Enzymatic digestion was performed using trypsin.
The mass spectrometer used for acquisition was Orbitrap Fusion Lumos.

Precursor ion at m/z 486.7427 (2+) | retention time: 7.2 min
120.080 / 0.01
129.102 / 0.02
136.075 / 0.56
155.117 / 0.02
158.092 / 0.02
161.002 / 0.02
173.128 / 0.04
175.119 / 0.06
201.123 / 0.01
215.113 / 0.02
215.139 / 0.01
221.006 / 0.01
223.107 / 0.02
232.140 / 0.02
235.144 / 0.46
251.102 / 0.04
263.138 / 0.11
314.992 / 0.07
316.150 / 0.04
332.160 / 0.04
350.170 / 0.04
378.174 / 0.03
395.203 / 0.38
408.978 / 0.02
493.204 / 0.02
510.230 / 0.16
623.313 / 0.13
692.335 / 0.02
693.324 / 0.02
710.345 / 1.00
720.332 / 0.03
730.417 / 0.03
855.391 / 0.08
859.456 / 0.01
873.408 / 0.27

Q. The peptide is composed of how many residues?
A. Length: 8 residues.

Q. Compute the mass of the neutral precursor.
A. 971.471 Da, from (m/z − 1.00728) × 2.

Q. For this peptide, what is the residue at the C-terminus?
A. That is arginine (R).

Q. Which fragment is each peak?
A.
y(1) +R 175.12
y(2) +G 232.14
y(3) +Y 395.20
y(4) +D 510.23
y(5) +I 623.31
y(6) +S 710.35
y(7) +Y 873.41
b(2) +VY 263.14
b(3) +S 350.17
y(1)-NH3 158.09
y(2)-NH3 215.11
y(3)-NH3 378.17
y(4)-NH3 493.20
y(6)-H2O 692.34
y(6)-NH3 693.32
y(7)-H2O 855.39
b(3)-H2O 332.16
a(2) 235.14
int SI-CO 173.13
int SI 201.12
int YS-CO 223.11
int YS 251.10
int SID 316.15
imm Y 136.08

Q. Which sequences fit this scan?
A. VYSIDYGR - 99%

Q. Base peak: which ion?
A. The ion at m/z 710.345 is y(6), corresponding to the last 6 residues (SIDYGR), charge 1+.

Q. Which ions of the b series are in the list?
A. b2 and b3.